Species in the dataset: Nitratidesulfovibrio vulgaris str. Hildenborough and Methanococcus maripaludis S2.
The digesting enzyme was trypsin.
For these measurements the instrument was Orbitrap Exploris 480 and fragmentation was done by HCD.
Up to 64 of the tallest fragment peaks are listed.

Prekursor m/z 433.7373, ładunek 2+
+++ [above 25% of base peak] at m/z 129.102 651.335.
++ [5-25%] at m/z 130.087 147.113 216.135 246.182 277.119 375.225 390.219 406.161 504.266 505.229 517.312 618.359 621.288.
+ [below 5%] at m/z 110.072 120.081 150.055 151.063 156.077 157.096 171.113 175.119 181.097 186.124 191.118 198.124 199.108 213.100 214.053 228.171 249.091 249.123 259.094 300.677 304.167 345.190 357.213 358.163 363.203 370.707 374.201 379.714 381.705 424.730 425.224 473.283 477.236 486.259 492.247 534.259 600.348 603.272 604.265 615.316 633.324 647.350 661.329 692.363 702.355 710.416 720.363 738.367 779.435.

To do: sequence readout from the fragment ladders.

Taking the precursor at m/z 433.7373 with its charge of 2+, we get a neutral mass of 865.460 Da.

y series, read from the C-terminus, beginning at water plus a proton (19.018):
y1 147.113: +128.095 = K
y2 246.182: +99.069 = V
y3 375.225: +129.043 = E
y4 504.266: +129.041 = E
y5 651.335: +147.069 = F
y6 779.435: +128.100 = K
Step from the last y ion to MH+: 87.03 = S

Reading from the N-terminal end, the b series starts at a proton (1.007):
b2 216.135: +215.128 = a gap (could be K + S, in either order)
b3 363.203: +147.068 = F
b4 492.247: +129.044 = E
b5 621.288: +129.041 = E
b6 720.363: +99.075 = V
Gap between the last b ion and the whole peptide (MH+, less water): 128.09 = K

The assignment is SKFEEVK, and calculation gives its mass as 865.455 Da.

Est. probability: 99%
Peaks accounted for:
| m/z | ion |
|---|---|
| 147.11 | y1 |
| 246.18 | y2 |
| 375.23 | y3 |
| 504.27 | y4 |
| 651.34 | y5 |
| 779.44 | y6 |
| 390.22 | y6^2 |
| 216.14 | b2 |
| 363.20 | b3 |
| 492.25 | b4 |
| 621.29 | b5 |
| 720.36 | b6 |
| 129.10 | y1-18 |
| 130.09 | y1-17 |
| 228.17 | y2-18 |
| 357.21 | y3-18 |
| 486.26 | y4-18 |
| 633.32 | y5-18 |
| 381.71 | y6-17^2 |
| 198.12 | b2-18 |
| 199.11 | b2-17 |
| 345.19 | b3-18 |
| 603.27 | b5-18 |
| 604.27 | b5-17 |
| 702.36 | b6-18 |
| 692.36 | a6 |
| 424.73 | p-18^2 |
| 425.22 | p-17^2 |
| 249.12 | internal FE-28 |
| 259.09 | internal EE |
| 277.12 | internal FE |
| 358.16 | internal EEV |
| 406.16 | internal FEE |
| 505.23 | internal FEEV |
| 534.26 | internal KFEE |
| 120.08 | F immonium |